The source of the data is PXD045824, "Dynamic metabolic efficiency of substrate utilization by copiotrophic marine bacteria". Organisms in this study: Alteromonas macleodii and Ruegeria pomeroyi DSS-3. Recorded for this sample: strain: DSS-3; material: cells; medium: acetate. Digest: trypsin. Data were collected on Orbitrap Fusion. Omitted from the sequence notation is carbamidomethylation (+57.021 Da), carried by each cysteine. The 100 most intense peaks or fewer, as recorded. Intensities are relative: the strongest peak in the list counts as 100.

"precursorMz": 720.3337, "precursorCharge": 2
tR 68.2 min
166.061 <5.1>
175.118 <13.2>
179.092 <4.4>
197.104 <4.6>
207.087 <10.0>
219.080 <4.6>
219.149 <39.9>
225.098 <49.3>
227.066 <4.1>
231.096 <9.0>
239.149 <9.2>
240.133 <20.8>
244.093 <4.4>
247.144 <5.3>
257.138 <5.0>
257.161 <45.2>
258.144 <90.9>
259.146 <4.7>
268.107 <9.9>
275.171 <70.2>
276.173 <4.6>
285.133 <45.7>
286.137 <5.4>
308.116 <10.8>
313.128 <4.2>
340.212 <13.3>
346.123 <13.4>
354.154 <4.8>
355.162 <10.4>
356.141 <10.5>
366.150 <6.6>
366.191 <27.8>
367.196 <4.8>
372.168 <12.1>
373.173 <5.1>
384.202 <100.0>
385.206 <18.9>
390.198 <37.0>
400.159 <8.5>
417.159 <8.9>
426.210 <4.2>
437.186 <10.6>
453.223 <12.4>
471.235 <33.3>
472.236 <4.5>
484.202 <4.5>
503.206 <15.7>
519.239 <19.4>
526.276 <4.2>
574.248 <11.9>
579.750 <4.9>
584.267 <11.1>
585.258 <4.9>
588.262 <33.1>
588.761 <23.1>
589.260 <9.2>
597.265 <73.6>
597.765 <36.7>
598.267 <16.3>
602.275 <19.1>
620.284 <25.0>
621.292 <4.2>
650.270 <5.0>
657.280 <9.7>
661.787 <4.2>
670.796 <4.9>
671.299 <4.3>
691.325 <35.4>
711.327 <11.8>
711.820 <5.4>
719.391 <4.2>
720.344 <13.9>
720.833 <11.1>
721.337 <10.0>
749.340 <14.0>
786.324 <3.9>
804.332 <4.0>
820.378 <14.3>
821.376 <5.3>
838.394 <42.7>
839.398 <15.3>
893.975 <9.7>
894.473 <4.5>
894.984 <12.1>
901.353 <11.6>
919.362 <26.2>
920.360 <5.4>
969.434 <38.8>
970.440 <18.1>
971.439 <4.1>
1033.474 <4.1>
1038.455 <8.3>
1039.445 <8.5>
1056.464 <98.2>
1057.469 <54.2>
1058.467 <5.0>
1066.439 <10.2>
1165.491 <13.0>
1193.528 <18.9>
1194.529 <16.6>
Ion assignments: 275.171 y2 | 390.198 y3 | 519.239 y4 | 620.284 y5 | 691.325 y6 | 838.394 y7 | 969.434 y8 | 1056.464 y9 | 1193.528 y10 | 597.265 y10(2+) | 670.796 y11(2+) | 247.144 b2 | 384.202 b3 | 471.235 b4 | 602.275 b5 | 749.340 b6 | 820.378 b7 | 1165.491 b10 | 257.161 y2-H2O | 258.144 y2-NH3 | 1038.455 y9-H2O | 1039.445 y9-NH3 | 588.262 y10-H2O(2+) | 661.787 y11-H2O(2+) | 366.191 b3-H2O | 453.223 b4-H2O | 584.267 b5-H2O | 574.248 b10-H2O(2+) | 219.149 a2 | 711.327 parent-H2O(2+) | 197.104 internal HS-CO | 207.087 internal HS-H2O | 219.080 internal SM | 225.098 internal HS | 231.096 internal TE | 244.093 internal DQ | 257.138 internal FH-CO | 285.133 internal FH | 346.123 internal TED | 354.154 internal FHS-H2O | 366.150 internal SMF | 372.168 internal FHS | 417.159 internal ATED | 437.186 internal SMFA | 503.206 internal FHSM | 259.146 y2-NH3+i | 276.173 y2+i | 286.137 internal FH+i | 367.196 b3-H2O+i | 373.173 internal FHS+i | 385.206 b3+i | 472.236 b4+i | 588.761 y10-H2O(2+)+i | 589.260 y10-H2O(2+)+2i | 597.765 y10(2+)+i | 598.267 y10(2+)+2i | 621.292 y5+i | 671.299 y11(2+)+i | 821.376 b7+i | 839.398 y7+i | 970.440 y8+i | 971.439 y8+2i | 1057.469 y9+i | 1058.467 y9+2i | 1194.529 y10+i
Best candidate: VFHSMFATEDQK (high)
Calculated mass: 1438.6551 Da
Error: -1.6 ppm
Intensity explained: 83%
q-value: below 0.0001
Protein: enoyl-CoA hydratase (SPO0147, Q5LWT8)
Species: Ruegeria pomeroyi
Precursor neutral mass: 1438.653 Da
Residues the ladder does not order: Q11-K12